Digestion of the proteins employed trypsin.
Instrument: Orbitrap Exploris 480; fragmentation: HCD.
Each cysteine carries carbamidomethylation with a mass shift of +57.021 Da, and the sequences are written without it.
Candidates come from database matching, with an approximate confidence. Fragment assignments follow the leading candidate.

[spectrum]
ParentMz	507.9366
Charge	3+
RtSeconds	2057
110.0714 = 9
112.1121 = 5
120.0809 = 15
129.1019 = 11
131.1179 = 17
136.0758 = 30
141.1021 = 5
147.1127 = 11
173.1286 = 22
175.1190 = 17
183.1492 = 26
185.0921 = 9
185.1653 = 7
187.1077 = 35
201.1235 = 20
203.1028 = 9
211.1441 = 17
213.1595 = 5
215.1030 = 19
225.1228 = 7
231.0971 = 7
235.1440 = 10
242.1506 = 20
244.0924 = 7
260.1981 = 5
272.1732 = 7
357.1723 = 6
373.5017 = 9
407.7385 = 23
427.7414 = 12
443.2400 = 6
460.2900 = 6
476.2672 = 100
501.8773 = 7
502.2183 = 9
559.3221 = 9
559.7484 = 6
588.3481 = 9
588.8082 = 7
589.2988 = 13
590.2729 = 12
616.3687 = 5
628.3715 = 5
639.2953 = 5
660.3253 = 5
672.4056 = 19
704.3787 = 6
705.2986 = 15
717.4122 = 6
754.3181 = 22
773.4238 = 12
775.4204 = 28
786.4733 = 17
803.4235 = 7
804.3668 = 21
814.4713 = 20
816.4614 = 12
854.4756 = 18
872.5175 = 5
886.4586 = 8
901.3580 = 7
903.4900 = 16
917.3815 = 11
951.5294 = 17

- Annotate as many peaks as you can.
  175.12 -> y1, 187.11 -> a2, 215.10 -> b2, 272.17 -> y2, 427.74 -> y7++, 476.27 -> y8++, 588.81 -> y10-H2O++, 589.30 -> y10-NH3++, 854.48 -> y7, 951.53 -> y8

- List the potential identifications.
    DVIQDPPEDLKPR [confident]

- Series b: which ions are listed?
  b2.

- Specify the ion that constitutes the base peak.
  The signal at m/z 476.2672 corresponds to y8++, namely the last 8 residues (PPEDLKPR), charge 2+.

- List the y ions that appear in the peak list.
  y1, y2, y7 and y8.

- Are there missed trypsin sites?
  No missed sites.